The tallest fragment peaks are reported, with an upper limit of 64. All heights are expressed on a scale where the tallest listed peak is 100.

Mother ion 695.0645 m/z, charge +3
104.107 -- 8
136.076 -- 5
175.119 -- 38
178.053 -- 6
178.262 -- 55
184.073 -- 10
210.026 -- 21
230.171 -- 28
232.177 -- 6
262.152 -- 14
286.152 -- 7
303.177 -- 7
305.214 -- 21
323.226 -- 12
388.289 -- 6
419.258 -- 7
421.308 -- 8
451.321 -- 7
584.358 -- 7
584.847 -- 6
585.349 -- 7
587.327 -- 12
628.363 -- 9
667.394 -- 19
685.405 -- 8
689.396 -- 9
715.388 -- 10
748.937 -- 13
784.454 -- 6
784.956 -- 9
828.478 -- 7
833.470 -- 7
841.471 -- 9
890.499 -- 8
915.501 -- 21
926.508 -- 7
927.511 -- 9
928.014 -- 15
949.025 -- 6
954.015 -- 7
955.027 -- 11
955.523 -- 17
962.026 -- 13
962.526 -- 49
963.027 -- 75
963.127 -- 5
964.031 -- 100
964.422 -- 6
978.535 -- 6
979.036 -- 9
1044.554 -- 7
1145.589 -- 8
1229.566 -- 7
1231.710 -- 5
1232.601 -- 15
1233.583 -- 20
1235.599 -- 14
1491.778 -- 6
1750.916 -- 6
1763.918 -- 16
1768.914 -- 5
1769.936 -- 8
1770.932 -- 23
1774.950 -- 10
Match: [+304.2071]-NK[+304.2071]STESLQANVQR
Probability: 99%
PTMs: a TMTpro tag on the N-terminus and a TMTpro tag on K2; Formula: C75[13C]14H153N23[15N]4O29; Calculated monoisotopic mass: 2082.1679 Da; Mass error: +1.8 ppm; Explained intensity: 26%; Backbone bonds with an ion: 11 of 12; From protein: Large ribosomal subunit protein eL13 (Rpl13, P47963); Position in protein: 104-116; Precursor neutral mass: 2082.172 Da; Residues the ladder does not order: K2-S3
Marked peaks:
104.107 -- 8 "unassigned"
136.076 -- 5 "unassigned"
175.119 -- 38 "y1"
178.053 -- 6 "unassigned"
178.262 -- 55 "unassigned"
184.073 -- 10 "unassigned"
210.026 -- 21 "unassigned"
230.171 -- 28 "unassigned"
232.177 -- 6 "unassigned"
262.152 -- 14 "unassigned"
286.152 -- 7 "y2-NH3"
303.177 -- 7 "y2"
305.214 -- 21 "whole tag"
323.226 -- 12 "unassigned"
388.289 -- 6 "unassigned"
419.258 -- 7 "b1"
421.308 -- 8 "unassigned"
451.321 -- 7 "unassigned"
584.358 -- 7 "unassigned"
584.847 -- 6 "b5++"
585.349 -- 7 "b5++ M+1"
587.327 -- 12 "y5"
628.363 -- 9 "b6++"
667.394 -- 19 "unassigned"
685.405 -- 8 "unassigned"
689.396 -- 9 "precursor-NH3+++"
715.388 -- 10 "y6"
748.937 -- 13 "b8++"
784.454 -- 6 "b9++"
784.956 -- 9 "b9++ M+1"
828.478 -- 7 "y7"
833.470 -- 7 "unassigned"
841.471 -- 9 "b10++"
890.499 -- 8 "unassigned"
915.501 -- 21 "y8"
926.508 -- 7 "unassigned"
927.511 -- 9 "unassigned"
928.014 -- 15 "unassigned"
949.025 -- 6 "unassigned"
954.015 -- 7 "unassigned"
955.027 -- 11 "b12++"
955.523 -- 17 "b12++ M+1"
962.026 -- 13 "unassigned"
962.526 -- 49 "unassigned"
963.027 -- 75 "unassigned"
963.127 -- 5 "unassigned"
964.031 -- 100 "unassigned"
964.422 -- 6 "unassigned"
978.535 -- 6 "unassigned"
979.036 -- 9 "unassigned"
1044.554 -- 7 "y9"
1145.589 -- 8 "y10"
1229.566 -- 7 "unassigned"
1231.710 -- 5 "unassigned"
1232.601 -- 15 "unassigned"
1233.583 -- 20 "unassigned"
1235.599 -- 14 "unassigned"
1491.778 -- 6 "unassigned"
1750.916 -- 6 "unassigned"
1763.918 -- 16 "unassigned"
1768.914 -- 5 "unassigned"
1769.936 -- 8 "unassigned"
1770.932 -- 23 "unassigned"
1774.950 -- 10 "unassigned"

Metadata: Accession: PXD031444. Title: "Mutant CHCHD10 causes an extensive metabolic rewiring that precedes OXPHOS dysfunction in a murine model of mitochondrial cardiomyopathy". The sample derives from Mus musculus. Conditions of this sample: material: heart. Digest: trypsin. Instrument and fragmentation method: Orbitrap Fusion Lumos, HCD.